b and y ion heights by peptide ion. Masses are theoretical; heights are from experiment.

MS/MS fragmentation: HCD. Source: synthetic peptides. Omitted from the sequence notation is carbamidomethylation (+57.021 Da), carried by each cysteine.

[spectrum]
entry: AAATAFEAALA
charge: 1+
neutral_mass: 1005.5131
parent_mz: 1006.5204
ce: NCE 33
# mz	norm. int.	Ion
143.081	37	b2
203.139	8	y2
214.119	100	b3
274.176	8	y3
315.166	63	b4
386.203	100	b5
533.272	45	b6
662.314	41	b7
733.352	39	b8
804.389	14	b9

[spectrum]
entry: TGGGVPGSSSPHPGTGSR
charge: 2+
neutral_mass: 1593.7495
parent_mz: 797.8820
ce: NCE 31
# mz	norm. int.	Ion
175.119	1	y1
273.119	21	b4
319.172	2	y3
372.188	18	b5
477.242	3	y5
563.765	2	y12 2+
574.294	29	y6
612.292	100	y13 2+
613.294	5	b8
661.826	3	y14 2+
711.353	2	y7
718.847	2	y16 2+
787.358	2	b10
808.406	13	y8
895.438	5	y9
982.470	5	y10
1021.470	10	b12
1069.502	3	y11
1126.524	5	y12
1223.576	69	y13

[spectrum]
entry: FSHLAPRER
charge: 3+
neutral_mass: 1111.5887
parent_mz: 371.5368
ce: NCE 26
# mz	norm. int.	Ion
175.119	8	y1
235.108	6	b2
279.161	4	y4 2+
314.680	19	y5 2+
371.222	76	y6 2+
372.167	4	b3
439.751	68	y7 2+
483.267	100	y8 2+
557.315	6	y4
628.353	7	y5
741.437	5	y6

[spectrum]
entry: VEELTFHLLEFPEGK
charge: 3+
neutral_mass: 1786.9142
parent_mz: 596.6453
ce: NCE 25
# mz	norm. int.	Ion
147.113	5	y1
204.134	8	y2
229.118	40	b2
358.161	6	b3
430.230	8	y4
485.256	1	b8 2+
535.287	4	y9 2+
577.298	6	y5
608.822	5	y10 2+
659.346	15	y11 2+
706.341	6	y6
715.888	23	y12 2+
780.409	100	y13 2+
819.425	9	y7
844.930	47	y14 2+
856.420	2	b7
932.509	6	y8
1069.568	3	y9
1216.636	1	y10

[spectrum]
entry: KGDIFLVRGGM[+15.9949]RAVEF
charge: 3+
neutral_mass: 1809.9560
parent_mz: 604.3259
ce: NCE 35
# mz	norm. int.	Ion
166.086	21	y1
186.124	7	b2
295.129	3	y2
301.151	21	b3
414.235	7	b4
522.303	7	b10 2+
561.303	7	b5
569.295	3	y10 2+
621.336	7	y5
625.837	14	y11 2+
674.387	7	b6
699.372	34	y12 2+
755.914	28	y13 2+
813.427	21	y14 2+
841.938	100	y15 2+
882.414	3	y8

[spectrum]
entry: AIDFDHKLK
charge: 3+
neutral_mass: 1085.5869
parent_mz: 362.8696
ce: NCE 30
# mz	norm. int.	Ion
147.113	87	y1
185.128	39	b2
260.197	45	y2
263.179	34	y4 2+
300.155	3	b3
320.692	21	y5 2+
388.292	49	y3
394.227	61	y6 2+
451.740	97	y7 2+
508.282	8	y8 2+
525.351	84	y4
640.378	100	y5
787.446	24	y6
902.473	35	y7

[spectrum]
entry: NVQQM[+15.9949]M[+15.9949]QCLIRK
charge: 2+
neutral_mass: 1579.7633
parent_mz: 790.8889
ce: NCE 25
# mz	norm. int.	Ion
147.113	5	y1
214.119	26	b2
303.214	44	y2
342.177	22	b3
416.298	15	y3
470.236	9	b4
529.382	11	y4
617.271	5	b5
620.304	13	y9 2+
684.333	100	y10 2+
689.413	16	y5
717.836	32	b11 2+
733.867	26	y11 2+
764.307	6	b6
817.471	12	y6
892.365	5	b7
964.507	13	y7
1052.396	3	b8
1111.542	14	y8
1165.480	6	b9
1239.601	31	y9
1278.564	8	b10
1367.659	24	y10
1434.665	4	b11

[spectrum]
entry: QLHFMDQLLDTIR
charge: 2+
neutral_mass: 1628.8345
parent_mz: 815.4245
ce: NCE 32
# mz	norm. int.	Ion
175.119	23	y1
242.150	5	b2
288.203	4	y2
379.209	41	b3
389.251	45	y3
504.278	15	y4
526.277	7	b4
617.362	15	y5
657.318	3	b5
694.853	94	y11 2+
730.446	15	y6
751.395	5	y12 2+
772.345	7	b6
858.504	36	y7
900.403	3	b7
973.531	44	y8
1013.487	2	b8
1104.572	85	y9
1241.598	1	b10
1251.640	100	y10
1388.699	32	y11

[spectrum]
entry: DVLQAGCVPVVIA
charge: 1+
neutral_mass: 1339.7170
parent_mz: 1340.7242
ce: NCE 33
# mz	norm. int.	Ion
203.139	5	y2
215.103	43	b2
302.207	16	y3
328.187	63	b3
401.276	1	y4
456.245	90	b4
498.329	87	y5
527.282	100	b5
584.304	64	b6
597.397	12	y6
744.334	53	b7
843.403	30	b8
940.456	4	b9
1039.524	5	b10
1138.593	2	b11

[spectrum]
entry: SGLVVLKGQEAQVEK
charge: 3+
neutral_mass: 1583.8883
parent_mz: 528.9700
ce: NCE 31
# mz	norm. int.	Ion
145.061	9	b2
147.113	12	y1
258.145	63	b3
276.155	10	y2
357.213	12	b4
375.224	7	y3
416.214	1	y7 2+
456.282	2	b5
503.282	5	y4
508.772	59	y9 2+
565.314	60	y10 2+
574.320	8	y5
605.843	3	b12 2+
614.848	100	y11 2+
655.377	3	b13 2+
664.383	94	y12 2+
703.362	9	y6
720.925	8	y13 2+
749.435	9	y14 2+
888.442	61	y8
1016.537	21	y9
1129.621	9	y10
1228.690	1	y11